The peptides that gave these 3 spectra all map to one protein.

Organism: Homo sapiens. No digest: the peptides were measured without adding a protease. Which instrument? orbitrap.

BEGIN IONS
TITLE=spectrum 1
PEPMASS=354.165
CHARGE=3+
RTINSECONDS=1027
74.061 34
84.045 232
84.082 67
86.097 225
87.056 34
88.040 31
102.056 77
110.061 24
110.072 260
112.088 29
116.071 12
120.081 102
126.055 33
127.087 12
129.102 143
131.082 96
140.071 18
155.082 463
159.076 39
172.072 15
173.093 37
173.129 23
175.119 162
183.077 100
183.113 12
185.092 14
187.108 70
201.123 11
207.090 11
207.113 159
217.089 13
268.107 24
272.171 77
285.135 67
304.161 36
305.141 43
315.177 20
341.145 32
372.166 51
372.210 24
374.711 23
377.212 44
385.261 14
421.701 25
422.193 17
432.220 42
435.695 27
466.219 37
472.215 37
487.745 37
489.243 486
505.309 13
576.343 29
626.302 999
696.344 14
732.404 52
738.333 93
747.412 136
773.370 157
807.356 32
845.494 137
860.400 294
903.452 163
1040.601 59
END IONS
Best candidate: EASFHGQER, probability 99%
Assignments: {"immonium E-H2O": 84.045, "a1": 102.056, "immonium H": 110.072, "immonium R-NH3": 112.088, "immonium F": 120.081, "internal AS-CO": 131.082, "internal AS": 159.076, "a2": 173.093, "y1": 175.119, "b2-H2O": 183.077, "internal FH": 285.135, "y2": 304.161, "y5-NH3(2+)": 305.141, "internal SFH": 372.166, "y7-H2O(2+)": 421.701, "y7-NH3(2+)": 422.193, "y3": 432.220, "y8(2+)": 466.219, "y4-NH3": 472.215, "y4": 489.243, "y5": 626.302, "y6": 773.370, "y7": 860.400}

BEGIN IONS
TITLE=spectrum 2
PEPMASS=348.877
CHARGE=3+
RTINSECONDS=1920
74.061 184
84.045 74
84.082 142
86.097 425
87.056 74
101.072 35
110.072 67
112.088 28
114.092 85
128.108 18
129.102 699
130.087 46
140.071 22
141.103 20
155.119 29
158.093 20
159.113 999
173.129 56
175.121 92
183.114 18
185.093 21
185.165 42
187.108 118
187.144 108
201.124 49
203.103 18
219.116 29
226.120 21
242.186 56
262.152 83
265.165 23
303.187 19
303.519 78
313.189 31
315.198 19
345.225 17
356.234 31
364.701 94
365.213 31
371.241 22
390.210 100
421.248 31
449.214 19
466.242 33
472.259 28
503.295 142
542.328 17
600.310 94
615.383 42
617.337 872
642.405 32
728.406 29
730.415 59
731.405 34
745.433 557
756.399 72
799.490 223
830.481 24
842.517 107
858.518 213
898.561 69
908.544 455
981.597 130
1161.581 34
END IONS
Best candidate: SVIKNLQSR, probability 99%
Assignments: {"immonium Q-NH3": 84.045, "immonium K-NH3": 84.082, "immonium L/I": 86.097, "immonium N": 87.056, "immonium Q": 101.072, "immonium R-NH3": 112.088, "y1-NH3": 158.093, "a2": 159.113, "y1": 175.121, "b2": 187.108, "internal IK": 242.186, "y2": 262.152, "y3": 390.210, "y7-NH3(2+)": 421.248, "y4": 503.295, "b5": 542.328, "y5-NH3": 600.310, "y5": 617.337, "y6-NH3": 728.406, "y6": 745.433, "y7": 858.518}

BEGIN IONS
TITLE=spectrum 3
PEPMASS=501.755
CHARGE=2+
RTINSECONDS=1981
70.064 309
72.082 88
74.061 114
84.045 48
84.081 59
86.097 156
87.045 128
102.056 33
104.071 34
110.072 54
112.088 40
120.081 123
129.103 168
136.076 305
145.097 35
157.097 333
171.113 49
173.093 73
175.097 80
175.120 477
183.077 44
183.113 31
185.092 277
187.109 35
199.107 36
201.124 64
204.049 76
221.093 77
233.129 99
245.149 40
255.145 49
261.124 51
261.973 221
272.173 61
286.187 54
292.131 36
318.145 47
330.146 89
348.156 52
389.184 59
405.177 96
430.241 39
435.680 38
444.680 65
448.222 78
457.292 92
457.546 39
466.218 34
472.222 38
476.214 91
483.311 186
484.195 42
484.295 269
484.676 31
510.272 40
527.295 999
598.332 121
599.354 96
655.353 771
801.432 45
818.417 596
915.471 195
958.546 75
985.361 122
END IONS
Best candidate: SPYGAPGTPR, probability 99%
Assignments: {"immonium P": 70.064, "immonium T": 74.061, "immonium R-NH3": 112.088, "immonium Y": 136.076, "a2": 157.097, "internal TP-CO": 171.113, "y1": 175.120, "b2": 185.092, "internal TP": 199.107, "internal YG": 221.093, "internal PY-CO": 233.129, "y2-NH3": 255.145, "internal PY": 261.124, "y2": 272.173, "internal YGA": 292.131, "internal PYG": 318.145, "b3-H2O": 330.146, "b3": 348.156, "internal PYGA": 389.184, "b4": 405.177, "y4": 430.241, "a5": 448.222, "b5": 476.214, "y5-NH3": 510.272, "y5": 527.295, "y6": 598.332, "y7": 655.353, "y8": 818.417, "y9": 915.471}

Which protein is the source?
Telomere-associated protein RIF1 (RIF1, Q5UIP0).